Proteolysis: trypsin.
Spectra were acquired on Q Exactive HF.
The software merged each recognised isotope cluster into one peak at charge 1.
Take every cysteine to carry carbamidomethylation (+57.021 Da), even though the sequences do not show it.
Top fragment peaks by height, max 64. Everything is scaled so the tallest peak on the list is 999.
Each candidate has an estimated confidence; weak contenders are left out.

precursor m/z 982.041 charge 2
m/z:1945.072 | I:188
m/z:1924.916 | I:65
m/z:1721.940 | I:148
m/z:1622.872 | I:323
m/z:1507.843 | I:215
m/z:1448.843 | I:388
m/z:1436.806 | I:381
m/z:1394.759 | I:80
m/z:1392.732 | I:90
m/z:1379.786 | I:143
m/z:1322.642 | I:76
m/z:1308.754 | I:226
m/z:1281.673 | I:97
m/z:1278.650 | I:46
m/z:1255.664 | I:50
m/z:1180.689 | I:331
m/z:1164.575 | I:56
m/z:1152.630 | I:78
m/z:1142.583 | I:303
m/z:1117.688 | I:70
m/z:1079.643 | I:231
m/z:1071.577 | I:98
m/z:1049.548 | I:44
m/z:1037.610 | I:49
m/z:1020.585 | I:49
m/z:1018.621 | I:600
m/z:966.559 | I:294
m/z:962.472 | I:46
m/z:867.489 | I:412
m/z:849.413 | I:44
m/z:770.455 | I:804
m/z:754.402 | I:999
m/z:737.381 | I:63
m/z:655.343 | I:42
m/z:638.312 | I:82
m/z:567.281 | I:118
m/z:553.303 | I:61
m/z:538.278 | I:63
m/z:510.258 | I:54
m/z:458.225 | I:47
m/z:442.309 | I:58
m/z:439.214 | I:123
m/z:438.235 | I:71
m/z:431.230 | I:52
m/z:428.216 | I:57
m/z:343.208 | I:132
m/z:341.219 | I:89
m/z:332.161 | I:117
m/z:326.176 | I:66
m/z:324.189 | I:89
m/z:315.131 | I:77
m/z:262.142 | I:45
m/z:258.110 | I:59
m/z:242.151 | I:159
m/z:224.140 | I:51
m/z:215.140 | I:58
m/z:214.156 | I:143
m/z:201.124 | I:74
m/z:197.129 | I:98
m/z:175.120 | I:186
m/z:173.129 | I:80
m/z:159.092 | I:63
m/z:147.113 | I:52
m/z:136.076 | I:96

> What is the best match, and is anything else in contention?
QLVDAGAQTLVIPAGWPAR - 99%

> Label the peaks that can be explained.
159.092 immonium W | 175.120 y1 | 197.129 int TL-H2O | 214.156 a2 | 215.140 int TL | 224.140 b2-H2O | 242.151 b2 | 315.131 int DAGA | 324.189 b3-NH3 | 341.219 b3 | 343.208 y3 | 438.235 b4-H2O | 510.258 b5-NH3 | 567.281 b6-NH3 | 638.312 b7-NH3 | 655.343 b7 | 737.381 y7-NH3 | 754.402 y7 | 867.489 y8 | 966.559 y9 | 1079.643 y10 | 1180.689 y11 | 1308.754 y12 | 1379.786 y13 | 1436.806 y14 | 1507.843 y15 | 1622.872 y16 | 1721.940 y17

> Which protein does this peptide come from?
2-oxoglutaramate amidase (SRIMR7_20170, A0ABY3Z3Y0), residues 157 to 175.

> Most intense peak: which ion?
The ion y7 accounts for m/z 754.402: the last 7 residues (PAGWPAR), charge 1+.

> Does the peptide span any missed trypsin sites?
The peptide contains none.